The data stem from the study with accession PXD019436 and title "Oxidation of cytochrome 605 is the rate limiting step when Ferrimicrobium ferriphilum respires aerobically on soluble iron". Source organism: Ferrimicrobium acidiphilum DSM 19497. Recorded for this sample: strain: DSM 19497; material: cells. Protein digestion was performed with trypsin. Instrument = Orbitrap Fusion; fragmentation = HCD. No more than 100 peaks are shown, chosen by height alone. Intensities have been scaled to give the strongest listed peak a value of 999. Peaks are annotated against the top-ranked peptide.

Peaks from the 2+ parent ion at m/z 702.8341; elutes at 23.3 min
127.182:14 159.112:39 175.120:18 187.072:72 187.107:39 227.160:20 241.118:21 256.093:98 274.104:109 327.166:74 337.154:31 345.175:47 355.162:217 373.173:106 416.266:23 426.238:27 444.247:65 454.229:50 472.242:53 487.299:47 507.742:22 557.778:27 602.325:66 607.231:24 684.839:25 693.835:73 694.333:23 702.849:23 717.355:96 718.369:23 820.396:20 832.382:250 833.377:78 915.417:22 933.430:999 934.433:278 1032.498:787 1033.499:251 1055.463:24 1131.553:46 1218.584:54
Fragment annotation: y1 +R = 175.12 | y3 +QL = 416.27 | y4 +A = 487.30 | y5 +D = 602.33 | y6 +D = 717.36 | y7 +D = 832.38 | y8 +T = 933.43 | y9 +V = 1032.50 | b2 +GE = 187.07 | b3 +S = 274.10 | b4 +V = 373.17 | b5 +V = 472.24 | y8-H2O = 915.42 | y9-H2O++ = 507.74 | y10-NH3++ = 557.78 | b3-H2O = 256.09 | b4-H2O = 355.16 | b5-H2O = 454.23 | a4 = 345.18 | a5 = 444.25 | p-H2O++ = 693.84 | int(SV-CO) = 159.11 | int(SV) = 187.11 | p-H2O++ 13C = 694.33 | y8 13C = 934.43 | y9 13C = 1033.50
Peptide matches:
1) GESVVTDDDAQLR (prob. 0.99)
Mods: none; Molecular formula: C56H93N17O25; Calculated monoisotopic mass: 1403.6529 Da; Intensity explained: 89%; Bond coverage: 10 of 12; Source protein: Flavin reductase like domain protein (FEAC_24370, A0A0D8FRQ9); Organism: Ferrimicrobium acidiphilum; Measured neutral mass: 1403.654 Da; Stretches of unproven order: G1-E2, Q11-L12